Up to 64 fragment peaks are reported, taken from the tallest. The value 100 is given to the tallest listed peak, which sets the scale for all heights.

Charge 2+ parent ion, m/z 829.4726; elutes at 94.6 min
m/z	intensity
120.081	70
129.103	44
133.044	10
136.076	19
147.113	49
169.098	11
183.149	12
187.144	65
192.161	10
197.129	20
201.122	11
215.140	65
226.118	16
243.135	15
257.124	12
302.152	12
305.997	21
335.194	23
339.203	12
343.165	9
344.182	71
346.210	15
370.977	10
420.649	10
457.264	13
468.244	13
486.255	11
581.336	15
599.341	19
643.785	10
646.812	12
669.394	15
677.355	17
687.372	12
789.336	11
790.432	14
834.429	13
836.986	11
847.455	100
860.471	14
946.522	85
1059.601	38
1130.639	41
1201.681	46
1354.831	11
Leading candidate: TLEIAAIVGLNDITSK
Probability correct: 0.99
PTMs: none
Formula: C73H128N18O25
Theoretical neutral mass: 1656.9298 Da
Intensity explained: 65%
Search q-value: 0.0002
Protein: Phosphoenolpyruvate-protein phosphotransferase (ptsI, Q183J1)
Protein positions: 195-210
Fragment matches:
ion	m/z
y8	847.455
y9	946.522
b3	344.182
a2	187.144
b2	215.140
y1	147.113
y12	1201.681
y1-H2O	129.103
y11	1130.639
y10	1059.601
y3	335.194
b2-H2O	197.129
b6	599.341
internal-LE	243.135
b6-H2O	581.336
y7	790.432
b4	457.264
internal-LND	343.165

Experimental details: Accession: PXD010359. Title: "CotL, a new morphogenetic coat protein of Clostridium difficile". Derived from Clostridioides difficile 630. Conditions of this sample: strain: 630; material: spores; extract: total spore proteins, urea 8 M. The digest was prepared with trypsin. Instrument used: Q Exactive HF. Fragmentation used: HCD.